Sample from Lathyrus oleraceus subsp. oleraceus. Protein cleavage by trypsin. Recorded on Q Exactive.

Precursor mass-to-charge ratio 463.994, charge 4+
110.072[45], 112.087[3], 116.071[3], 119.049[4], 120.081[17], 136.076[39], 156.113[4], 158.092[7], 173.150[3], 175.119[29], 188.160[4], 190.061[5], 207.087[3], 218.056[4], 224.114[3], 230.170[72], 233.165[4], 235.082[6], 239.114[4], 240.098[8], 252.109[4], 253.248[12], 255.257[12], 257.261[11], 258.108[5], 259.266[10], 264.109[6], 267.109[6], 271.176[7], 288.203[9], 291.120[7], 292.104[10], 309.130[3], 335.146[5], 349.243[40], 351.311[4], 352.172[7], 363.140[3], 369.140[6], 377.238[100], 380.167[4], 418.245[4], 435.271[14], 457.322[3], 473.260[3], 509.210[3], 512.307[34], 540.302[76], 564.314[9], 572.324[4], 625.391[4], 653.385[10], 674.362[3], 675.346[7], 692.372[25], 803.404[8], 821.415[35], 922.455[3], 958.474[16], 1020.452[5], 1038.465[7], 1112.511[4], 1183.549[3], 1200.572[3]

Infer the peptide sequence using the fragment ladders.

The neutral mass of the precursor (m/z 463.994, 4+) is 1851.947 Da.

We read the y series from the C-terminus, starting from water plus a proton (19.018):
y1 175.119: +156.101 = R
y2 288.203: +113.084 = L/I
y3 435.271: +147.068 = F
y4 564.314: +129.043 = E
y5 692.372: +128.058 = Q
y6 821.415: +129.043 = E
y7 958.474: +137.059 = H
y ion 1200.572: +242.098 = perhaps N + Q (order unknown)
Whole peptide (MH+) minus the last y ion: 652.38 = a gap (residues unknown)

b fragments, read from the N-terminus, starting with one proton (1.007):
b1 377.238: +376.231 = F with the terminal +229.16
b2 540.302: +163.064 = Y
b3 653.385: +113.083 = L/I

Sequence with mass gaps: [+229.1629]-FYL{242.098}HEQEFLR. Read L as L or I.

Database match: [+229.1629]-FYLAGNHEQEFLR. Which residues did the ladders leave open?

242.098 = AGN (calculated 242.102)
Whole peptide: calculated 1851.947 Da, measured 1851.947.

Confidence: firm, 99%
Ions assigned:
ion	m/z
immonium H	110.072
immonium R-NH3	112.087
immonium F	120.081
immonium Y	136.076
y_1-NH3+	158.092
y_1+	175.119
internal NH-CO	224.114
intact tag	230.170
internal HE-CO	239.114
internal EQ-H2O	240.098
internal NH	252.109
internal EQ	258.108
internal HE	267.109
y_2-NH3+	271.176
y_2+	288.203
internal GNH	309.130
a_1+	349.243
b_1+	377.238
internal AGNH	380.167
y_3-NH3+	418.245
y_3+	435.271
internal NHEQ	509.210
a_2+	512.307
b_2+	540.302
y_4+	564.314
a_3+	625.391
b_3+	653.385
y_5-H2O+	674.362
y_5-NH3+	675.346
y_5+	692.372
y_6-H2O+	803.404
y_6+	821.415
y_7+	958.474
y_9-NH3+	1112.511
y_10-NH3+	1183.549
y_10+	1200.572